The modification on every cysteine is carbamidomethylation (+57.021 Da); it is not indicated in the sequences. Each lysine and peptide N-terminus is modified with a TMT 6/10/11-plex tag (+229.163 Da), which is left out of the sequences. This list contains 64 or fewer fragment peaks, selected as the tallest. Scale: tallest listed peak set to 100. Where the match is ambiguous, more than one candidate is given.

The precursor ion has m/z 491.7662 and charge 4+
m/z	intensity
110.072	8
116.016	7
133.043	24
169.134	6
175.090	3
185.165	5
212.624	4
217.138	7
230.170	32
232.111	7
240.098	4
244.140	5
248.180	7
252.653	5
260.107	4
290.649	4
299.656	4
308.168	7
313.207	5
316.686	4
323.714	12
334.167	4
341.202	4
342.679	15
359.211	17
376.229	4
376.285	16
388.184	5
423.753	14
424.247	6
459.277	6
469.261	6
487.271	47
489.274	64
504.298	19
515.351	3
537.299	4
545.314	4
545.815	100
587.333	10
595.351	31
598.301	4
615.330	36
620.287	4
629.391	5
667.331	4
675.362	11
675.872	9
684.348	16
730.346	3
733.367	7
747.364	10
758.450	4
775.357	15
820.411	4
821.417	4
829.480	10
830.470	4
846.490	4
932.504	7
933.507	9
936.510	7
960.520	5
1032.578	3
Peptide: EQQCVIMAENRK
Certainty: very high
Elemental formula: C76[13C]8H144N22[15N]2O25S2 | Theoretical neutral mass: 1963.0385 Da | Intensity explained: 66% | Observed mass: 1963.036 Da
Fragment annotation:
- y7(2+), 545.815
- y6(2+), 489.274
- b2, 487.271
- b3, 615.330
- intact tag, 230.170
- y8(2+), 595.351
- Imm-C(cam), 133.043
- b1, 359.211
- b4, 775.357
- y5(2+), 423.753
- y3(2+), 323.714
- y9(2+), 675.362
- y5-NH3, 829.480
- a4, 747.364
- a3, 587.333
- int(CV-CO), 232.111
- a2, 459.277
- b2-H2O, 469.261
- y6-NH3, 960.520
- y3-NH3, 629.391
- b3-NH3, 598.301
- int(CV), 260.107
- y5, 846.490
- y7-NH3(2+), 537.299
- y2-NH3, 515.351

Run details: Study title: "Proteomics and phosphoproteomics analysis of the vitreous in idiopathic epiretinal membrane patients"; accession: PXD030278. The analysed material came from Homo sapiens. Vitreous lysed with protease and phosphatase inhibitors, acetone-precipitated, trypsin-digested, TMT-labelled, high-pH RP fractionated into 9 fractions, IMAC phosphopeptide enrichment; nanoLC-MS/MS on Orbitrap Exploris 480 with FAIMS, DDA HCD. Digest: trypsin. The fragmentation method was HCD, and the measurements were made on Orbitrap Exploris 480.